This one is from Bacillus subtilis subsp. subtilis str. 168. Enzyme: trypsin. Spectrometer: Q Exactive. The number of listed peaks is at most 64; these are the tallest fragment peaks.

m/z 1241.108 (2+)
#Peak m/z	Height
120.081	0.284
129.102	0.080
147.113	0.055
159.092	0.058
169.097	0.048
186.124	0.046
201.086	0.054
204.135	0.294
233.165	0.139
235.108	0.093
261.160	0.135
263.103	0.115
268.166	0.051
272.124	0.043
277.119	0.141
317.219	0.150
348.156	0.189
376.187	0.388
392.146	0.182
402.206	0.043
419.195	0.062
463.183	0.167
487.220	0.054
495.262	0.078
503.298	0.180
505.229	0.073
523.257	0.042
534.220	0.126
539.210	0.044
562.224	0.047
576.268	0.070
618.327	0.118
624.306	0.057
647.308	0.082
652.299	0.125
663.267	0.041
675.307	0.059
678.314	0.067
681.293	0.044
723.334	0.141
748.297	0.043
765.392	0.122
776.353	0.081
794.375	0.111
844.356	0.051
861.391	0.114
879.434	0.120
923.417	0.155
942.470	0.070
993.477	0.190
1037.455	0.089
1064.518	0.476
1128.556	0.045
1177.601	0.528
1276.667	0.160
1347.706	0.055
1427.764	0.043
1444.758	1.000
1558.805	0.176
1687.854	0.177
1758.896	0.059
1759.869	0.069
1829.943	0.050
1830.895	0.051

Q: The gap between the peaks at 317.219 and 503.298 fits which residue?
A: Measured gap 186.079 versus residue mass 186.079: a match to tryptophan (W).

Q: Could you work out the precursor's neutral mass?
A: 2480.201 Da; that is (m/z − 1.00728) times 2.

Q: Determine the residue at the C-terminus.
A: It is lysine (K).

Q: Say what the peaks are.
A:
- 1444.76: y13
- 1177.60: y10
- 1064.52: y9
- 376.19: b3
- 204.14: y2
- 120.08: Imm-F
- 993.48: y8
- 348.16: internal FEA
- 392.15: internal DFE
- 503.30: y4
- 1687.85: y15
- 1558.81: y14
- 463.18: internal DFEA
- 1276.67: y11
- 923.42: b8
- 317.22: y3
- 723.33: b6
- 277.12: internal FE
- 233.17: a2
- 261.16: b2
- 652.30: b5
- 765.39: y6
- 879.43: y7
- 618.33: y5
- 263.10: internal DF
- 794.38: b7
- 235.11: internal DF-28
- 1037.46: b9
- 776.35: b7-18
- 129.10: y1-18
- 495.26: a4
- 505.23: internal LDFE
- 419.20: internal FEAA
- 1758.90: y16
- 159.09: Imm-W
- 624.31: a5
- 1347.71: y12
- 147.11: y1
- 201.09: internal EA
- 268.17: internal PAV
- 169.10: internal PA
- 186.12: y2-18
- 272.12: internal EAA
- 523.26: b4

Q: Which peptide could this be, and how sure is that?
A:
  FLDFEAAENPAVIANNFDWIGK, probability 0.99

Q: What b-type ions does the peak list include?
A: b2, b3, b4, b5, b6, b7, b8 and b9.

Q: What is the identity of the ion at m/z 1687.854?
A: The m/z 1687.854 peak is y15, meaning the last 15 residues (ENPAVIANNFDWIGK), charge 1+.

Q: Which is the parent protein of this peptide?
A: Tyrosine--tRNA ligase 1 (tyrS1, P22326), residues 109 to 130.